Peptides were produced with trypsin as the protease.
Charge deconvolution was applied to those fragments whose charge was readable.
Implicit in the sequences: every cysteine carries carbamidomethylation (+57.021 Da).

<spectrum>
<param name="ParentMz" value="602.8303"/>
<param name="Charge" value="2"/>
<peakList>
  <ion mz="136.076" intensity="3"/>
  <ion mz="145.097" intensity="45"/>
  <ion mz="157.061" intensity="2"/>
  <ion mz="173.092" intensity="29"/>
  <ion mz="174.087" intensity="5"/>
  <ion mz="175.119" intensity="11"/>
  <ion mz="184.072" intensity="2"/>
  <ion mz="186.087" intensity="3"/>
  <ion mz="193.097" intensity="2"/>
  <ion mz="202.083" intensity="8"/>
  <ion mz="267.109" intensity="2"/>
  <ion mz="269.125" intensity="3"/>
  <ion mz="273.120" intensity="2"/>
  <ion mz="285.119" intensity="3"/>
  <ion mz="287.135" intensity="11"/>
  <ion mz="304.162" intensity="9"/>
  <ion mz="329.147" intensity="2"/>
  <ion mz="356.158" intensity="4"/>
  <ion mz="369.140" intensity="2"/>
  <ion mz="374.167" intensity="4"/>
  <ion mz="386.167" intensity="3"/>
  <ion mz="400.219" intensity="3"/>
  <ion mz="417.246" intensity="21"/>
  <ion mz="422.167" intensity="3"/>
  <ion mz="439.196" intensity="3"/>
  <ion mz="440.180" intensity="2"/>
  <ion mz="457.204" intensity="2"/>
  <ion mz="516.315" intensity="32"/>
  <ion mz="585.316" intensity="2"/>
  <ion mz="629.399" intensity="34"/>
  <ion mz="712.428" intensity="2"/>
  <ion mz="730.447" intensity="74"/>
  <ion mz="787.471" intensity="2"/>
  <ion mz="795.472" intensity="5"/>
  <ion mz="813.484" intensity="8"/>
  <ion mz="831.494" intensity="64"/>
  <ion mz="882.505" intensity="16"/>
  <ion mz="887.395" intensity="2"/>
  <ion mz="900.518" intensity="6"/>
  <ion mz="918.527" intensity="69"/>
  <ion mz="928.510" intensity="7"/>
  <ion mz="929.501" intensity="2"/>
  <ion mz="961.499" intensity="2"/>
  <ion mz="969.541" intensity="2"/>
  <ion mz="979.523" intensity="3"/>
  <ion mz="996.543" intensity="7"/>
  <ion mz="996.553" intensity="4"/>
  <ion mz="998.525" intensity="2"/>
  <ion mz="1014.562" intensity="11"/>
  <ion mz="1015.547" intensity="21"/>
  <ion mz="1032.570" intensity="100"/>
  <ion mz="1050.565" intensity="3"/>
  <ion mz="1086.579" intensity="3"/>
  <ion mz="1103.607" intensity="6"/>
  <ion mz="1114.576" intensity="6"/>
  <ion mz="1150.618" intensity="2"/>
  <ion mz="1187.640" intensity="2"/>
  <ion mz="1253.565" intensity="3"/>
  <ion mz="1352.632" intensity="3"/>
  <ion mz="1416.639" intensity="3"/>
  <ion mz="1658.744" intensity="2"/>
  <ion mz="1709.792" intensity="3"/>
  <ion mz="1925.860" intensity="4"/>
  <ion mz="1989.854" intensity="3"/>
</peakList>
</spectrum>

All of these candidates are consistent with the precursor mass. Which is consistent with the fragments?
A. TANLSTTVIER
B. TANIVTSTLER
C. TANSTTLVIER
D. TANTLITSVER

Answer: C
Matched b and y ions: 10 for A, 9 for B, 13 for C and 7 for D.

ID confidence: very high
Matched peaks: {"1032.570": "y9", "730.447": "y6", "918.527": "y8", "831.494": "y7", "145.097": "a2", "629.399": "y5", "516.315": "y4", "173.092": "b2", "417.246": "y3", "1015.547": "y9-NH3", "175.119": "y1", "287.135": "b3", "1014.562": "y9-H2O", "304.162": "y2", "202.083": "int(NS)", "813.484": "y7-H2O", "1103.607": "y10", "900.518": "y8-H2O", "174.087": "int(NS-CO)", "374.167": "b4", "356.158": "b4-H2O", "186.087": "int(AN)", "1086.579": "y10-NH3", "269.125": "b3-H2O", "400.219": "y3-NH3", "184.072": "int(NS-H2O)", "457.204": "b5-H2O", "273.120": "int(ANS)"}